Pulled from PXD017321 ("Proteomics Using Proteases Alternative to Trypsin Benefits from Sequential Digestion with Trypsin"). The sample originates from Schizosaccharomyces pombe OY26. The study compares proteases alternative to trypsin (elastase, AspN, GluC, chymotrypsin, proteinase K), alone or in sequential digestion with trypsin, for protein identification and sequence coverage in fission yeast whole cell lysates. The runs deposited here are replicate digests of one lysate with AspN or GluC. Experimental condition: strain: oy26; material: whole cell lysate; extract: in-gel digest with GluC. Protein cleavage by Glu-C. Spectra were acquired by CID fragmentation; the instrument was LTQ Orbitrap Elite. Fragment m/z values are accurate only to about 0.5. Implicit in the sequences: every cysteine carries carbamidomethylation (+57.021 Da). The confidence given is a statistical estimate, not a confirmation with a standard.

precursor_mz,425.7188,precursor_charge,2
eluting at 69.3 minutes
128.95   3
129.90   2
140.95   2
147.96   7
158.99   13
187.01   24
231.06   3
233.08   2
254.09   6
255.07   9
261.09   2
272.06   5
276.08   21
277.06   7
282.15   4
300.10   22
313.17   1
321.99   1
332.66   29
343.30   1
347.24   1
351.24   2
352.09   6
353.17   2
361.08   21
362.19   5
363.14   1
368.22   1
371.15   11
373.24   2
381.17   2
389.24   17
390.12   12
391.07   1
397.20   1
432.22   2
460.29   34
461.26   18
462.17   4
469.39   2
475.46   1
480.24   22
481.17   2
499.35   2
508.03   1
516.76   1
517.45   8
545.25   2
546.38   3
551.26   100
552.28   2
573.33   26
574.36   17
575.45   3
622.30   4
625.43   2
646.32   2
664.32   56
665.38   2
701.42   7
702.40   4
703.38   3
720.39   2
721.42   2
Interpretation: DALAKFGE 99%
Modified residues: none; Formula: C38H59N9O13; Theoretical neutral mass: 849.4232 Da; Intensity explained: 56%; Neutral mass: 849.423 Da; Residues whose order the peaks leave open: D1-A2, F6-G7
Peak identities:
147.96: y1
158.99: a2
187.01: b2
272.06: a3
276.08: y5++
282.15: b3-H2O
300.10: b3
332.66: y6++
352.09: y3
371.15: b4
480.24: y4
499.35: b5
551.26: y5
552.28: y5 iso1
664.32: y6
665.38: y6 iso1